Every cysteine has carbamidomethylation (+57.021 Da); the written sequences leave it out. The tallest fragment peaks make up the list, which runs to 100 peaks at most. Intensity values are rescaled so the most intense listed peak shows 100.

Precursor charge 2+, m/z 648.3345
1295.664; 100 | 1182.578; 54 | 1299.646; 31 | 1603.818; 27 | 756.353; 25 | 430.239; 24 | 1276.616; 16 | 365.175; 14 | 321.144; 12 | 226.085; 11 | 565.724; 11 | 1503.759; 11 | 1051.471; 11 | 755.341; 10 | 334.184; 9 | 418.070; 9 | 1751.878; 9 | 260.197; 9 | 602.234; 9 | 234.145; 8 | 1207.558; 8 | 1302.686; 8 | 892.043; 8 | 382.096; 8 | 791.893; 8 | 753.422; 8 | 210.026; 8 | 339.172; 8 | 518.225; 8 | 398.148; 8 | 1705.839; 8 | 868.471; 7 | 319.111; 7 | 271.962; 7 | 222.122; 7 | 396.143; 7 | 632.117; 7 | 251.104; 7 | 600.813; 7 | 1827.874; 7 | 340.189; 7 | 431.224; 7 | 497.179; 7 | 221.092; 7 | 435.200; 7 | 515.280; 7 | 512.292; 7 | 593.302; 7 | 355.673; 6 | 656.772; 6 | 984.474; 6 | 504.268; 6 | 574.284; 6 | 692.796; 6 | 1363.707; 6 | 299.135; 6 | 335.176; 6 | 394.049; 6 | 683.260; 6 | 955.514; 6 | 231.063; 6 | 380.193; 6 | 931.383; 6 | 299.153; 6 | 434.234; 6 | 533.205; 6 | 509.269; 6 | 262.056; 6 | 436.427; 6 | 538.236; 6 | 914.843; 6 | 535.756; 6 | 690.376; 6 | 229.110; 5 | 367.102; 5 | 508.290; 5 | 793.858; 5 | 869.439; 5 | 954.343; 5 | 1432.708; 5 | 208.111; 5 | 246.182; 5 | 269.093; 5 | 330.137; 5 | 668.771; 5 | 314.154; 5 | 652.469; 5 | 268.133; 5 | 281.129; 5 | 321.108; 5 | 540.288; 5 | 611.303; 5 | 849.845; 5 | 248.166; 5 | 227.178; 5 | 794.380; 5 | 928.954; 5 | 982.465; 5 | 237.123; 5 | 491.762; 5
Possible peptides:
- IPESLYYPSAR (prob. 0.90)
Molecular formula: C60H90N14O18 | Precursor mass error: -1.0 ppm | Cleavages seen: 6 of 10 | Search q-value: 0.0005 | Species: Saccharomyces cerevisiae | Precursor neutral mass: 1294.654 Da
Ion assignments: 340.19 = b3, 430.24 = y4, 593.30 = y5, 756.35 = y6, 869.44 = y7, 1182.58 = y10, 1295.66 = precursor

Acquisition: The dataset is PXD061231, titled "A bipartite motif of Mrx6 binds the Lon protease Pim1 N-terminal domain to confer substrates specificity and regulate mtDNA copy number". The sample material stems from Saccharomyces cerevisiae. Experimental condition: material: mitochondria. The proteins were cleaved with trypsin. Acquisition was done on impact II. Fragment peaks have been charge-reduced to 1+ wherever their charge could be determined.